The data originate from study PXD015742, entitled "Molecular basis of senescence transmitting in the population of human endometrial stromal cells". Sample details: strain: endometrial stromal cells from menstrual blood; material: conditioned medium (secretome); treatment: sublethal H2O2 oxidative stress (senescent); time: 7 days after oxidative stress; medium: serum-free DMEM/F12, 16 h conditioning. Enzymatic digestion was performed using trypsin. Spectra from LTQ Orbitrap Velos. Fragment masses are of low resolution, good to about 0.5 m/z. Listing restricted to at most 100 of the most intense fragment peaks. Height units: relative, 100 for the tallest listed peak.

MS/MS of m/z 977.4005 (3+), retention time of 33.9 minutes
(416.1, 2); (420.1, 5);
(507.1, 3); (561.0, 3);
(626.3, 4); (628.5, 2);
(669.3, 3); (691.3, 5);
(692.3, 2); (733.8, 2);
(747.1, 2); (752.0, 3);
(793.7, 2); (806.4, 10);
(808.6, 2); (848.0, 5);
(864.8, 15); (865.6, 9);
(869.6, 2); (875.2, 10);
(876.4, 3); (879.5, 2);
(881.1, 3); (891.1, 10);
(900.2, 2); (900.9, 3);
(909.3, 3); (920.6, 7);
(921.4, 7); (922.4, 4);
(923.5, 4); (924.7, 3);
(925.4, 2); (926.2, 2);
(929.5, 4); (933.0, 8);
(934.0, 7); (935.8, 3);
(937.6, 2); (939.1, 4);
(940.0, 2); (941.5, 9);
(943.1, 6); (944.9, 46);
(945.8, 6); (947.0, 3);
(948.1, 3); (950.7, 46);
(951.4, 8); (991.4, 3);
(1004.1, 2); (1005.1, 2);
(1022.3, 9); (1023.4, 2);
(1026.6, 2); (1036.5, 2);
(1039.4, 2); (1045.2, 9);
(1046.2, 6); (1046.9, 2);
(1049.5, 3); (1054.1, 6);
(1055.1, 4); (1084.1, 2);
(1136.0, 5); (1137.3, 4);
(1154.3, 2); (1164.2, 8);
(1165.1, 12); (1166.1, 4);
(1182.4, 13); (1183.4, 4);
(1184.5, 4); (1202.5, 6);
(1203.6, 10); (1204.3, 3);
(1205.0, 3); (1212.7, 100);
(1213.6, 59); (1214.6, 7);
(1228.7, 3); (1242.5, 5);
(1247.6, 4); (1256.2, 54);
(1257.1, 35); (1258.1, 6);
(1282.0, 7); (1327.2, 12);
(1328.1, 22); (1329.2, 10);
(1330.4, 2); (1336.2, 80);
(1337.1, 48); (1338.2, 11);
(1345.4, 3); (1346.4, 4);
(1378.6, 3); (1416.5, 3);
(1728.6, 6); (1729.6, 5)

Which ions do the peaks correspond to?
1212.7 (y20++) | 1336.2 (y22++) | 1256.2 (y21++) | 864.8 (y14++) | 1182.4 (y9+) | 1327.2 (y22-H2O++) | 806.4 (y6+) | 1203.6 (y20-H2O++) | 875.2 (b15++) | 891.1 (y22+++) | 1022.3 (y8+) | 1045.2 (y17-H2O++) | 1164.2 (y19++) | 921.4 (y7+) | 1728.6 (y14+) | 1202.5 (b10+) | 691.3 (y5+) | 1729.6 (y14+ isotope) | 420.1 (b3+) | 1184.5 (b10-H2O+) | 922.4 (y7+ isotope) | 1183.4 (y9+ isotope) | 1345.4 (y10+) | 1416.5 (y11+) | 507.1 (b4+) | 1378.6 (b23++) | 692.3 (y5+ isotope) | 1023.4 (y8+ isotope)

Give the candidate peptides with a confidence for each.
C(+57.02)VC(+57.02)SPGYQLHPSQAYC(+57.02)TDDNEC(+57.02)LR (0.99)

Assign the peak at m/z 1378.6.
It is b23++ at m/z 1378.6: the first 23 residues (CVCSPGYQLHPSQAYCTDDNECL), charge 2+.

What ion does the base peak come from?
Identity of m/z 1212.7: y20++ - the last 20 residues (PGYQLHPSQAYCTDDNECLR), charge 2+.

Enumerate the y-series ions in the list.
y5, y6, y7, y8, y9, y10, y11, y14, y19, y20, y21 and y22.

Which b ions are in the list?
b3, b4, b10, b15 and b23.